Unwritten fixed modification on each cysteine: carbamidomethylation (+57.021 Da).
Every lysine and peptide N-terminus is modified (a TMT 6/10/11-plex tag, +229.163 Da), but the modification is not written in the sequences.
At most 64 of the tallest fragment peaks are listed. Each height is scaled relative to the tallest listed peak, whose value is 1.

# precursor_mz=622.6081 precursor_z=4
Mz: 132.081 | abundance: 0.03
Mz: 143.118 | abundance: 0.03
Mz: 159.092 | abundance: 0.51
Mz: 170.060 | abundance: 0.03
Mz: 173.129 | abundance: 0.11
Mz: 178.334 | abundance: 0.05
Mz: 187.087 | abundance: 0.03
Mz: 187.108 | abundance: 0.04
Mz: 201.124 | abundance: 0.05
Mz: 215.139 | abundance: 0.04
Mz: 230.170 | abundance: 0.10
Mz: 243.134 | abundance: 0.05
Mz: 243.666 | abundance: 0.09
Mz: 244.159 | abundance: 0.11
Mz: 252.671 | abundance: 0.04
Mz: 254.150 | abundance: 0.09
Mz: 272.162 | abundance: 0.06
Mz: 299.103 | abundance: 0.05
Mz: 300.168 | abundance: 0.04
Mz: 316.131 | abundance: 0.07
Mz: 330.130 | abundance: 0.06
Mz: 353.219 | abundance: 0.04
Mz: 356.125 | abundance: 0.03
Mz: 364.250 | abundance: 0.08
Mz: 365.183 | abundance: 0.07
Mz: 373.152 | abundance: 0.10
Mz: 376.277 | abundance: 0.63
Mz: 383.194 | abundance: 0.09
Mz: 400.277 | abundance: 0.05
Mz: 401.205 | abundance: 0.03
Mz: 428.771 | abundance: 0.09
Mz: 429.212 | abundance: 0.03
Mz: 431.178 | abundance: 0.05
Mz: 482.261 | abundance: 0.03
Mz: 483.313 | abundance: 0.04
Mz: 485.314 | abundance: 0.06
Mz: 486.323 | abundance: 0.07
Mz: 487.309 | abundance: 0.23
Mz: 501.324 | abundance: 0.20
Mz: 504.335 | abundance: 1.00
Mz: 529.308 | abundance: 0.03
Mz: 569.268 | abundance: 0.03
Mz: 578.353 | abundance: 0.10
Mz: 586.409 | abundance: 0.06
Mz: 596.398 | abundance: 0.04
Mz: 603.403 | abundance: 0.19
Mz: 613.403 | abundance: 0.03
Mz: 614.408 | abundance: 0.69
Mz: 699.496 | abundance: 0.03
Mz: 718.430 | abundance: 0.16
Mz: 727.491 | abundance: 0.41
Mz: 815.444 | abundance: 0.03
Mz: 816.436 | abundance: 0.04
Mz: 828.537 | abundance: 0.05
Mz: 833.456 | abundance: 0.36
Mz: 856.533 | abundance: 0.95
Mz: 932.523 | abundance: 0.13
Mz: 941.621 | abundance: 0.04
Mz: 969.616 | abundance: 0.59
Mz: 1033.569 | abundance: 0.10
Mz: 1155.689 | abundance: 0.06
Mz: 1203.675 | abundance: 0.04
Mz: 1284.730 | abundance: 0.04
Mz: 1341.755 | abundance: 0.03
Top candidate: GLTLIELWEGLTVDDVQK
Posterior probability: 0.99
Alternatives: none found
Calculated mass: 2486.4038 Da
Backbone bonds with an ion: 16 of 17
Protein: Succinyl-CoA:3-ketoacid coenzyme A transferase 1, mitochondrial (OXCT1, P55809)
Position in protein: 483-500
Species: Homo sapiens
Neutral mass: 2486.403 Da
Order taken from the database: G1-L2
Identified fragments:
376.277  y1+
504.335  y2+
252.671  y2++
603.403  y3+
718.430  y4+
833.456  y5+
932.523  y6+
1033.569  y7+
1203.675  y9+
816.436  y12++
400.277  b2+
501.324  b3+
614.408  b4+
727.491  b5+
856.533  b6+
969.616  b7+
1155.689  b8+
1284.730  b9+
1341.755  b10+
486.323  y2-H2O+
487.309  y2-NH3+
244.159  y2-NH3++
815.444  y5-H2O+
483.313  b3-H2O+
596.398  b4-H2O+
586.409  a4+
699.496  a5+
828.537  a6+
941.621  a7+
173.129  TV-CO internal
201.124  TV internal
215.139  LT internal
243.134  IE internal
254.150  GLT-H2O internal
272.162  GLT internal
300.168  LW internal
316.131  WE internal
330.130  VDD internal
373.152  WEG internal
401.205  EGLT internal
429.212  ELW internal
431.178  TVDD internal
159.092  imm(W)
230.170  cleaved tag

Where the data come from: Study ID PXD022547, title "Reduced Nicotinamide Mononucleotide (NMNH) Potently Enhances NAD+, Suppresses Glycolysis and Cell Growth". This sample is of Homo sapiens origin. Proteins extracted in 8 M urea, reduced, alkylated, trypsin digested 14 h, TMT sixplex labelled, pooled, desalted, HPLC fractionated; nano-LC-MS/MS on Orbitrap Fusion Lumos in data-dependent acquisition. For digestion, trypsin was used. The measurements used Orbitrap Fusion Lumos as the mass spectrometer and HCD for fragmentation.